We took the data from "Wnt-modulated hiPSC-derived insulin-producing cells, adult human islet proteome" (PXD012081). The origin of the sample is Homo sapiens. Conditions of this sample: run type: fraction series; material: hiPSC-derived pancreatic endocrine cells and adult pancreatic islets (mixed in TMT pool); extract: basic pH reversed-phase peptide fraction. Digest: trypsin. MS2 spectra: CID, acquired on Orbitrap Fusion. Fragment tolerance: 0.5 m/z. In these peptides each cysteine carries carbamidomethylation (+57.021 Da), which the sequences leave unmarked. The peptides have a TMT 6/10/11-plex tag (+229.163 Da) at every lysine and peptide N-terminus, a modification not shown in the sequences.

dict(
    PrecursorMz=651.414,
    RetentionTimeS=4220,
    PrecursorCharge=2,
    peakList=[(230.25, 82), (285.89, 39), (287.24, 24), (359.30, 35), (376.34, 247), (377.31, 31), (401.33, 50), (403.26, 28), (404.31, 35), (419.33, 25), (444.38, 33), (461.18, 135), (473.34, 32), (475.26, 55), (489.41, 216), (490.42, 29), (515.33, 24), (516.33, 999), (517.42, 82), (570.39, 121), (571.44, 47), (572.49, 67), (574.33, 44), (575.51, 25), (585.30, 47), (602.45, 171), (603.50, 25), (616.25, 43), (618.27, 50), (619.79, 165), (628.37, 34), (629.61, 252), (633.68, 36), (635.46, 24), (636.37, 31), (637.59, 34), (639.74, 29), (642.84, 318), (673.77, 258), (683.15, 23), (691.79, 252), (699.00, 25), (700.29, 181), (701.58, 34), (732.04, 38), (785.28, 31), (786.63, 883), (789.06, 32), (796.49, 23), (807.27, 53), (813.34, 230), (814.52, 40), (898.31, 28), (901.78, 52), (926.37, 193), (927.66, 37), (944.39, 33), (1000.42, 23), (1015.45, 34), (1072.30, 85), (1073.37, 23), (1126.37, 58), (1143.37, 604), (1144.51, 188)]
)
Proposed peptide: GNDIALLK - 0.55 or GNDIALIK - 0.40
Observed mass: 1300.813 Da
Interpreted peaks (top candidate):
  516.33 b3
  786.63 y5
  642.84 precursor-H2O++
  673.77 y4
  629.61 b4
  376.34 y1
  813.34 b6
  489.41 y2
  926.37 b7
  700.29 b5
  602.45 y3
  517.42 b3 M+1
  901.78 y6
  401.33 b2
  814.52 b6 M+1
  359.30 y1-NH3
  377.31 y1 M+1
  490.42 y2 M+1
  603.50 y3 M+1
  287.24 b1
  796.49 b6-NH3